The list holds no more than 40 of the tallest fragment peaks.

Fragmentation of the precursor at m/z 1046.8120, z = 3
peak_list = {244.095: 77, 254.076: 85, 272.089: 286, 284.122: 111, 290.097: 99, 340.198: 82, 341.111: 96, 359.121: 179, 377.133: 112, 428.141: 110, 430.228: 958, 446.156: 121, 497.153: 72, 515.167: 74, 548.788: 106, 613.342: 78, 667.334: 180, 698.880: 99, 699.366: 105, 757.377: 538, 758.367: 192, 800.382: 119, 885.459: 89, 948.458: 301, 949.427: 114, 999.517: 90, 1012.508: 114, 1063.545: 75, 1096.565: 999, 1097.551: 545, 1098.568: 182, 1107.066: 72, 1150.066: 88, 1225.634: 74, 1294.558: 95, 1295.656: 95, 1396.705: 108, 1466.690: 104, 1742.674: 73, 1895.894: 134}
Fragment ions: 430.228 y4; 757.377 y7; 885.459 y8; 999.517 y9; 1096.565 y10; 548.788 y10(2+); 698.880 y13(2+); 948.458 y18(2+); 1012.508 y19(2+); 1150.066 y22(2+); 290.097 b3; 377.133 b4; 1742.674 b18; 1097.551 y21-H2O(2+); 272.089 b3-H2O; 359.121 b4-H2O; 446.156 b5-H2O; 284.122 internal EPG; 340.198 internal KPN; 667.334 internal PNKPTE
Sequence: DSSSSSSSDSSTKPEASDTAKPNKPTEPGEK
Assignment confidence: fairly high
Also possible: n/a
Modified residues: none
Chemical formula: C125H204N36O58
Mass error: +0.7 ppm
Share of listed intensity explained: 71%
Cleavages seen: 11 of 30
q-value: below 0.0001
Protein's organism: Streptococcus pneumoniae
Measured neutral mass: 3137.414 Da
Stretches of unproven order: D1-S3, S5-D9, S10-T12, P14-D18, T19-K21, P25-E27, P28-K31

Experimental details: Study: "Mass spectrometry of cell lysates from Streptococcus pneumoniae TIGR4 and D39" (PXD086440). The study's record names Streptococcus pneumoniae TIGR4 and Streptococcus pneumoniae D39. Digestion protease: trypsin. The experiment used Q Exactive HF as its mass spectrometer.